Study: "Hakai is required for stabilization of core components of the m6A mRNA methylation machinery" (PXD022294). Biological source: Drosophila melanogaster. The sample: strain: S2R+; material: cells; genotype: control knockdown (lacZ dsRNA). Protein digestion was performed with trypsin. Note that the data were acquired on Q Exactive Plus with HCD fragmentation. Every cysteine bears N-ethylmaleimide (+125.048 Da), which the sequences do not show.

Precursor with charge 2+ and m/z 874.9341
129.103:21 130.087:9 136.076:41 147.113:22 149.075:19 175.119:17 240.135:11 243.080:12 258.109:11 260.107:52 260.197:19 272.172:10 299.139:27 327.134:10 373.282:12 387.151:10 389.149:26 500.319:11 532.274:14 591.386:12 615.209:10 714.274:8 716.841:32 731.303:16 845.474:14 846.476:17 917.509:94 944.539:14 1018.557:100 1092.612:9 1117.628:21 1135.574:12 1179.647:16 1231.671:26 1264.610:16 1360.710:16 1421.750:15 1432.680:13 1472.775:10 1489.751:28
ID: MQEENVTPNDAFLLK
Match confidence: 99%
Mods: none
Theoretical neutral mass: 1747.8451 Da
Backbone bonds with an ion: 10 of 14
Protein: Leucine-rich PPR motif-containing protein, mitochondrial (bsf, Q9VJ86)
Protein's organism: Drosophila melanogaster
Measured neutral mass: 1747.854 Da
Stretches of unproven order: M1-Q2, P8-D10, A11-F12
Peak identities:
129.103 21 y1-H2O
130.087 9 y1-NH3
136.076 41 none
147.113 22 y1
149.075 19 none
175.119 17 none
240.135 11 none
243.080 12 b2-NH3
258.109 11 internal QE
260.107 52 b2
260.197 19 y2
272.172 10 none
299.139 27 none
327.134 10 none
373.282 12 y3
387.151 10 internal QEE
389.149 26 b3
500.319 11 none
532.274 14 none
591.386 12 y5
615.209 10 b5-NH3
714.274 8 b6-NH3
716.841 32 none
731.303 16 b6
845.474 14 none
846.476 17 none
917.509 94 y8
944.539 14 none
1018.557 100 y9
1092.612 9 none
1117.628 21 y10
1135.574 12 none
1179.647 16 none
1231.671 26 y11
1264.610 16 none
1360.710 16 y12
1421.750 15 none
1432.680 13 none
1472.775 10 none
1489.751 28 y13